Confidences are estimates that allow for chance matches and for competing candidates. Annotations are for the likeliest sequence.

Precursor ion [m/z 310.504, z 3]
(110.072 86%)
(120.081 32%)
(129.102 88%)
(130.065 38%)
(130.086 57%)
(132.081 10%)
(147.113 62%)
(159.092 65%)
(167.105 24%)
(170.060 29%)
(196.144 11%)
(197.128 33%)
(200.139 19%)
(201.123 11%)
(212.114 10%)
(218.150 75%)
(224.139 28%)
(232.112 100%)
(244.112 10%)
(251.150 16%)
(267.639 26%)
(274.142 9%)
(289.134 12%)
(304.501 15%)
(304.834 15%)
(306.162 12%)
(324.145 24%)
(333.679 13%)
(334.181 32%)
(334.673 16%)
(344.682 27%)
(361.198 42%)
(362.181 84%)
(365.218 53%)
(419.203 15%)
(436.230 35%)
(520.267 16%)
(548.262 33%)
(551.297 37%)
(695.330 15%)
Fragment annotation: 147.113 (y1) | 218.150 (y2) | 365.218 (y3) | 551.297 (y4) | 344.682 (y5²⁺) | 129.102 (y1-H2O) | 130.086 (y1-NH3) | 200.139 (y2-H2O) | 201.123 (y2-NH3) | 267.639 (y4-NH3²⁺) | 224.139 (b2-H2O) | 361.198 (b3-H2O) | 362.181 (b3-NH3) | 548.262 (b4-NH3) | 274.142 (b4-H2O²⁺) | 695.330 (b5-NH3) | 304.501 (parent-H2O³⁺) | 251.150 (int LH) | 324.145 (int HW) | 110.072 (Imm-H) | 120.081 (Imm-F) | 159.092 (Imm-W) | 304.834 (parent-H2O³⁺ isotope)
Top candidate: QLHWFAK
Match confidence: high, 99%
Monoisotopic mass: 928.4919 Da | Bond coverage: 5 of 6 | Taxon: Homo sapiens | Observed mass: 928.490 Da | Order not fixed by the main ion series: Q1-L2

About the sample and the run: Source organism: Homo sapiens. Enzyme: trypsin. Fragmentation | HCD.